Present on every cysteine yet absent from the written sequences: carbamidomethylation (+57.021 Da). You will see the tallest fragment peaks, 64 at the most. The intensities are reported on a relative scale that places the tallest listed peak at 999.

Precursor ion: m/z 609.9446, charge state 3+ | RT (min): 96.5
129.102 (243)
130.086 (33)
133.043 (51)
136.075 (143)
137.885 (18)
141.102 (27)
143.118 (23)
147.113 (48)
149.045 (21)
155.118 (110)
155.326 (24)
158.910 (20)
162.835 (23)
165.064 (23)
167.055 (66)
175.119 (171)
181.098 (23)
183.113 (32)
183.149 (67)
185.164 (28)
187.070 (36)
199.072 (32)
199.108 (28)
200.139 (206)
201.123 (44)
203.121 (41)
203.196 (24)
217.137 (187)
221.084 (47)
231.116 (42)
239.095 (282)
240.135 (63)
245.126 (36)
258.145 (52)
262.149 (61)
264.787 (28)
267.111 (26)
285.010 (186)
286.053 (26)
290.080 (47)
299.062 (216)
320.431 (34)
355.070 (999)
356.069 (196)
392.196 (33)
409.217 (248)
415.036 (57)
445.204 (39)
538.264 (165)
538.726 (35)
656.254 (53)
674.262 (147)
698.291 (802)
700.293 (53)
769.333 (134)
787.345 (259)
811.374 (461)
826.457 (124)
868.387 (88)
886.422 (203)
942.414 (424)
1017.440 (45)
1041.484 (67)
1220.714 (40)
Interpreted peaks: imm(C(cam)) = 133.043 | y1 = 175.119 | internal GE = 187.070 | internal VM-CO = 203.121 | internal VM = 231.116 | b2-H2O = 240.135 | y2-NH3 = 245.126 | b2 = 258.145 | y2 = 262.149 | internal CE = 290.080 | y3-NH3 = 392.196 | y3 = 409.217 | y4 = 538.264 | b6-H2O = 656.254 | b6 = 674.262 | y5 = 698.291 | b7-H2O = 769.333 | b7 = 787.345 | y6 = 811.374 | b8 = 886.422 | y7 = 942.414 | y8 = 1041.484
Peptide candidates:
1. EKGEDDIVMICEFSR	99%
Mods: only the fixed ones; Monoisotopic mass: 1826.8179 Da; Precursor mass error: -3.2 ppm; Bond coverage: 10 of 14; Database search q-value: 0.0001; Protein: Chemotaxis protein CheV1 (cheV1, O24864); Protein's organism: Helicobacter pylori

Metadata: Sample conditions: organism: Helicobacter pylori. Proteins were digested with trypsin.